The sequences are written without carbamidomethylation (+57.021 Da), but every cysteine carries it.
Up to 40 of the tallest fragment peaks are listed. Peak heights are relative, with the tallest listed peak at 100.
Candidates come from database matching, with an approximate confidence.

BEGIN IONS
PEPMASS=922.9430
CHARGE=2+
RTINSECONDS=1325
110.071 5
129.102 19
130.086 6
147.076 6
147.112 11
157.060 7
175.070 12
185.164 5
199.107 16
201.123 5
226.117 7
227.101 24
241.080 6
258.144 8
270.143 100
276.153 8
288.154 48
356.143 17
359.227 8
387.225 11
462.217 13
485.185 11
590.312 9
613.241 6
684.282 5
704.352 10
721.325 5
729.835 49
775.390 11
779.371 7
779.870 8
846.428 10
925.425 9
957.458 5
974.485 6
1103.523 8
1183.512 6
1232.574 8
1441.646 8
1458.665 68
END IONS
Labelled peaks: 270.143 (b3-H2O) | 1458.665 (y13) | 729.835 (y13^2) | 288.154 (b3) | 227.101 (PE internal) | 129.102 (y1-H2O) | 356.143 (PEE internal) | 199.107 (PE-CO internal) | 462.217 (y4) | 175.070 (b2) | 485.185 (PEEE internal) | 387.225 (b4) | 775.390 (y7) | 147.112 (y1) | 846.428 (y8) | 704.352 (y6) | 590.312 (y5) | 276.153 (y2) | 779.870 (y14^2 M+1) | 1441.646 (y13-NH3) | 258.144 (y2-H2O) | 359.227 (a4) | 1232.574 (y11) | 1103.523 (y10) | 779.371 (y14^2) | 157.060 (b2-H2O) | 613.241 (PEEEQ internal) | 130.086 (y1-NH3) | 974.485 (y9) | 147.076 (a2) | 201.123 (SI internal) | 684.282 (PEEEQA internal) | 957.458 (y9-NH3) | 721.325 (y13-NH3^2)
Top hit: SSIVPEEEQAANKGEEK
How sure: almost certain
Runners-up: n/a
PTMs: none
Elemental formula: C76H125N21O32
Intensity explained: 93%
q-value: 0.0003
Organism: Homo sapiens
Peptide ends: one end was not made by the enzyme

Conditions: Species sampled: Homo sapiens. Sample conditions: strain: Expi293F; material: purified recombinant PBAF complex bound to acetylated nucleosome; treatment: DSS cross-linking with ADP-BeF3. Protein digestion was performed with trypsin. Tandem mass spectra were obtained on Q Exactive by means of HCD fragmentation.